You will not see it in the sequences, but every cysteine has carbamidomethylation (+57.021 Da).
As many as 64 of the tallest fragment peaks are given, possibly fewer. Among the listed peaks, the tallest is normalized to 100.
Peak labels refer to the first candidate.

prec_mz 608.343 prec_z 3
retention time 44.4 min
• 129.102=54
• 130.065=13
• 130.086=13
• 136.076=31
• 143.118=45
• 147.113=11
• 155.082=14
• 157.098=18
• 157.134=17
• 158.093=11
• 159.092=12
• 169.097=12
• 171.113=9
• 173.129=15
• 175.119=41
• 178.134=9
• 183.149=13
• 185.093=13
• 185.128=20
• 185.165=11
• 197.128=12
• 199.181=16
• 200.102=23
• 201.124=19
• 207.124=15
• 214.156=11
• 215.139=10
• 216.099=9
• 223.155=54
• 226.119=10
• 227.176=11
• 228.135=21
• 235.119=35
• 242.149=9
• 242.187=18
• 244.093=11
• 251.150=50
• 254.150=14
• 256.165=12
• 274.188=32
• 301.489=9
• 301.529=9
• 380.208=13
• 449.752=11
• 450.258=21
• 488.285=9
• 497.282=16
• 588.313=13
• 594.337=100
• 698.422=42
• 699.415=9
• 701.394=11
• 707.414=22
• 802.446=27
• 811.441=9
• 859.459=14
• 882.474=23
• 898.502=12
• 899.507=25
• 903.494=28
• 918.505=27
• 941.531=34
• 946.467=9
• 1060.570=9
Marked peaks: 158.093 y1-17; 175.119 y1; 223.155 a2; 226.119 GAP internal; 228.135 GLG internal; 242.149 LGA internal; 251.150 b2; 380.208 b3-18; 497.282 b4; 594.337 y6; 707.414 y7; 811.441 b8; 882.474 b9; 941.531 y9
Peptide: HLFVSGLGAPHLPPAGPR
Estimated confidence: 90%
PTMs: none | Formula: C85H131N25O20 | Intensity explained: 32% | Neutral mass: 1822.007 Da | Residues the ladder does not order: H1-L2, F3-V4, S5-G8, P10-H11, P13-P17

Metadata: The sample was sourced from Streptomyces peucetius subsp. caesius. Proteins were digested with trypsin. Acquisition details: instrument Q Exactive HF, fragmentation HCD.